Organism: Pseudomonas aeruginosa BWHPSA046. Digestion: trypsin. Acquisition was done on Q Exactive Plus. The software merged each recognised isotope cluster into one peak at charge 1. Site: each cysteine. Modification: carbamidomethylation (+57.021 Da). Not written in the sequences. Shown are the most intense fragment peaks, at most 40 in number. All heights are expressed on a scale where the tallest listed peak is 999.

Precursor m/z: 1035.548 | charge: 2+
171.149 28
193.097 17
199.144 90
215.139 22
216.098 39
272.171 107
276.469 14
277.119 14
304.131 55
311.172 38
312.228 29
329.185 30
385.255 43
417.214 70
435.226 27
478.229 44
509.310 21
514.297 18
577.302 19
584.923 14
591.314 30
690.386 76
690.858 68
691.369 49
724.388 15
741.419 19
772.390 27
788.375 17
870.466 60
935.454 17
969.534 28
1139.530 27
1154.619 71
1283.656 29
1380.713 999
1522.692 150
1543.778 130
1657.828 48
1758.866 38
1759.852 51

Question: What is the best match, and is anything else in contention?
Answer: VVITNYPEGQVENLELPR
Estimated confidence: 99%

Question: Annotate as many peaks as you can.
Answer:
a2: 171.149
b2: 199.144
internal IT: 215.139
internal TN: 216.098
y2: 272.171
b3: 312.228
y3: 385.255
b5-H2O: 509.310
y4: 514.297
b6: 690.386
y12++: 690.858
y6: 741.419
y13++: 772.390
y7: 870.466
y8: 969.534
y10: 1154.619
y11: 1283.656
y12: 1380.713
y13: 1543.778
y14: 1657.828
y15: 1758.866

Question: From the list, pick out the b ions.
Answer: b2, b3 and b6.